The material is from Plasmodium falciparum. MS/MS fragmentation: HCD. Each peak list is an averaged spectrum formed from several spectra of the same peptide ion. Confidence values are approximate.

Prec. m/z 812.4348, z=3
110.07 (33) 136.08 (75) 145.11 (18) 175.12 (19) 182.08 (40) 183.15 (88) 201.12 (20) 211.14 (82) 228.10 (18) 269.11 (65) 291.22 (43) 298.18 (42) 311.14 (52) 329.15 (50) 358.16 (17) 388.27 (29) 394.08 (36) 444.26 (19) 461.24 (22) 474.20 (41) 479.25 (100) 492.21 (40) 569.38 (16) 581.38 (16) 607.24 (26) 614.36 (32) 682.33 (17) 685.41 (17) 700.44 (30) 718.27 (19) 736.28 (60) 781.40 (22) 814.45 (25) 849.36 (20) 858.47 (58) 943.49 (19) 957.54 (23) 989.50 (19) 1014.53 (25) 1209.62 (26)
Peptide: [+144.1021]-EGLAVAEEALVDHVAELTATPR
Reliability: probable
PTMs: an iTRAQ 4-plex tag on the N-terminus | Molecular formula: C103[13C]3H175N28[15N]O36 | Intensity explained: 22% | Bond coverage: 10 of 21
Explained peaks:
mz,ion
110.07,imm H
145.11,intact tag
175.12,y1+
444.26,b3+
614.36,b5+
685.41,b6+
814.45,b7+
858.47,y8+
943.49,b8+
957.54,y9+
1014.53,b9+
1209.62,y11+